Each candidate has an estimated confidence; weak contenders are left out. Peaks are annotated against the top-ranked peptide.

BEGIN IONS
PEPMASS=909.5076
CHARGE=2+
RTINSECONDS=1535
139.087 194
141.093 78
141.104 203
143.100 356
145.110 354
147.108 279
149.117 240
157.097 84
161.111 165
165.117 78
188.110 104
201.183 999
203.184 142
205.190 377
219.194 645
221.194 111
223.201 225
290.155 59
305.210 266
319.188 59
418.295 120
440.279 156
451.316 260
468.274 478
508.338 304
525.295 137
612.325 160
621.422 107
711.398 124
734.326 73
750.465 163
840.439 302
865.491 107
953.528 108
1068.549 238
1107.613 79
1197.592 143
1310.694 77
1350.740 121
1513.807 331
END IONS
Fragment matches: y1 at 451.32, y2 at 508.34, y3 at 621.42, y4 at 750.47, y5 at 865.49, y7 at 1107.61, y10 at 1350.74, b1 at 468.27, b2 at 525.30, b3 at 612.33, b4 at 711.40, b5 at 840.44, b6 at 953.53, b7 at 1068.55, b8 at 1197.59, a1 at 440.28, cleaved tag at 305.21
Assignment: [+304.2054]-YGSVEIDELGK[+304.2054] (prob. 99%)
Modifications: an iTRAQ 8-plex tag on the N-terminus and an iTRAQ 8-plex tag on K11
Molecular formula: C67[13C]14H132N18[15N]2O26
Calculated monoisotopic mass: 1817.0032 Da
Precursor mass error: -1.4 ppm
Bond coverage: 10 of 10
Protein: Phosphatidylethanolamine binding protein 1 (A0A3Q1GL66)
Precursor neutral mass: 1817.001 Da

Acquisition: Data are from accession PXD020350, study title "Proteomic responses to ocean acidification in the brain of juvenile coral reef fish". The sample under study is from Acanthochromis polyacanthus. Conditions of this sample: material: whole brain; time: juvenile, 5 weeks old; extract: protein, tryptic peptides, SCX fractionated; mixed channels: control and elevated CO2 (short-term, long-term, inter-generational) for sensitive and tolerant parental phenotypes. Protease for the digest: trypsin. Acquisition instrument: Q Exactive HF.